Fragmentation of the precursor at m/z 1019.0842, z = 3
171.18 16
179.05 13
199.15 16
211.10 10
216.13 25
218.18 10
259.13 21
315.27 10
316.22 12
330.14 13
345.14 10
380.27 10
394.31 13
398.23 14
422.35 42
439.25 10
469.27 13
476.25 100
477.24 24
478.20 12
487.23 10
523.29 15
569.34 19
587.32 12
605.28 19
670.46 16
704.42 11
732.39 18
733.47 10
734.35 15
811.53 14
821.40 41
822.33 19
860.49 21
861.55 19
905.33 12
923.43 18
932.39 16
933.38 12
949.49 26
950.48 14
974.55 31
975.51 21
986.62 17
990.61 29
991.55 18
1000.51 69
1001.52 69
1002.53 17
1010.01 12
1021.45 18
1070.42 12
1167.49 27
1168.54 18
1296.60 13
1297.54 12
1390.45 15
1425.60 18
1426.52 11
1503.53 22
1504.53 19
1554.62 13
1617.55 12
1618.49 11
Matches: {"EGTQASEGYFSQSQEEEFAQSEEPC(+58.01)AK with an M+1 precursor": "40%", "EGTQASEGYFSQSQEEEFAQ(+0.98)SEEPC(+58.01)AK": "35%", "EGTQASEGYFSQ(+0.98)SQEEEFAQSEEPC(+58.01)AK": "5%"}
Precursor neutral mass: 3054.231 Da (M+1 peak)
Peak labels, assuming the first: 218.18 y2 | 398.23 b4-H2O | 469.27 b5-H2O | 476.25 y4 | 477.24 y4 M+1 | 487.23 b5 | 587.32 y5-H2O | 605.28 y5 | 732.39 a8 | 734.35 y6 | 821.40 y7 | 822.33 y7 M+1 | 905.33 b9-H2O | 923.43 b9 | 932.39 y8-NH3 | 949.49 y8 or y16^2 | 1070.42 b10 | 1167.49 y10 | 1168.54 y10 M+1 | 1296.60 y11 | 1297.54 y11 M+1 | 1425.60 y12 | 1426.52 y12 M+1 | 1554.62 y13

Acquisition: The digesting enzyme was trypsin. The measurements used Orbitrap Fusion Lumos as the mass spectrometer and HCD for fragmentation. Low-resolution MS/MS; allow 0.5 m/z on fragment masses.